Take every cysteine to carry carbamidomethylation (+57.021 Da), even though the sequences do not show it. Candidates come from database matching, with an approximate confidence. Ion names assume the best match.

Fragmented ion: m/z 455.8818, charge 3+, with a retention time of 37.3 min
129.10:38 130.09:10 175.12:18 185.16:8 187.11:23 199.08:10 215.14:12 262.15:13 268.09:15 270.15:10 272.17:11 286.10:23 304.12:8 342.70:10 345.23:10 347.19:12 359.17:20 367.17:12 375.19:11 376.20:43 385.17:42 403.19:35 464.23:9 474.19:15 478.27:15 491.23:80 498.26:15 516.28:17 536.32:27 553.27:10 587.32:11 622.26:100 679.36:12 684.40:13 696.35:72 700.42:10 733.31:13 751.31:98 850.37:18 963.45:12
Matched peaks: y(1) +R 175.12 | y(2) +S 262.15 | y(3) +N 376.20 | y(4) +D 491.23 | y(5) +M 622.26 | y(6) +E 751.31 | y(7) +V 850.37 | y(8) +I 963.45 | b(3) +DTS 304.12 | b(4) +V 403.19 | y(3)-NH3 359.17 | y(4)-NH3 474.19 | y(6)-H2O 733.31 | b(3)-H2O 286.10 | b(4)-H2O 385.17 | b(5)-H2O 498.26 | int(SV) 187.11
Best candidate: DTSVIVEMDNSR
Certainty: 99%
Modifications: none
Calculated mass: 1364.6242 Da
Share of listed intensity explained: 61%
Cleavages seen: 9 of 11
Observed mass: 1364.624 Da
Residues whose order the peaks leave open: D1-S3

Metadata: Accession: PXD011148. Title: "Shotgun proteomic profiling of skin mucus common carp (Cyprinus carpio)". Organism: Cyprinus carpio. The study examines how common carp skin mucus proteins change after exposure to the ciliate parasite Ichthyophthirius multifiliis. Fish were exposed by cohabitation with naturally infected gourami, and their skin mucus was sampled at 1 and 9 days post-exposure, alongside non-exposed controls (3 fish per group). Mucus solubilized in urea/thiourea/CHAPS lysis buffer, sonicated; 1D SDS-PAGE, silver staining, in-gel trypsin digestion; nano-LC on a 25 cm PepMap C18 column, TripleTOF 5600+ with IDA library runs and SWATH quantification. Experimental condition: material: skin mucus; treatment: Ichthyophthirius multifiliis exposure by cohabitation; time: 1 day post-exposure; group: exposed 1 day. The proteins were cleaved with trypsin. For these measurements the instrument was TripleTOF 5600.